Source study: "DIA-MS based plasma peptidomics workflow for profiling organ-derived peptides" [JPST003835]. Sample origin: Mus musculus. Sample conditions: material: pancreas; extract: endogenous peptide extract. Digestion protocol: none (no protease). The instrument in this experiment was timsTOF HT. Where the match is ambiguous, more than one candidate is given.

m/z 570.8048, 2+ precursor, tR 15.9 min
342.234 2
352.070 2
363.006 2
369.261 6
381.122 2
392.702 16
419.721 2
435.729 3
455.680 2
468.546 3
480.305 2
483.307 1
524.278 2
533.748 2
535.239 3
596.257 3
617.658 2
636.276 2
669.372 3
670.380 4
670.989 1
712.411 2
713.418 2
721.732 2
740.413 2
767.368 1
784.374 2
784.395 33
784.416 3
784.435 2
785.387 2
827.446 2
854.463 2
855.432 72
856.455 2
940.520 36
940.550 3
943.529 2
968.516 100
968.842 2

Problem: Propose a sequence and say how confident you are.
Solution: RIVNGEDAIPG
Confidence: near certain

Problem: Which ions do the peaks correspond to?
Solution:
- 968.516: b9
- 855.432: b8
- 940.520: a9
- 784.395: b7
- 392.702: b7^2+
- 369.261: b3
- 669.372: b6
- 524.278: b10-18^2+
- 767.368: b7-17
- 483.307: b4

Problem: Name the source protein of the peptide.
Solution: Chymotrypsinogen B (Ctrb1, Q9CR35), residues 33 to 43.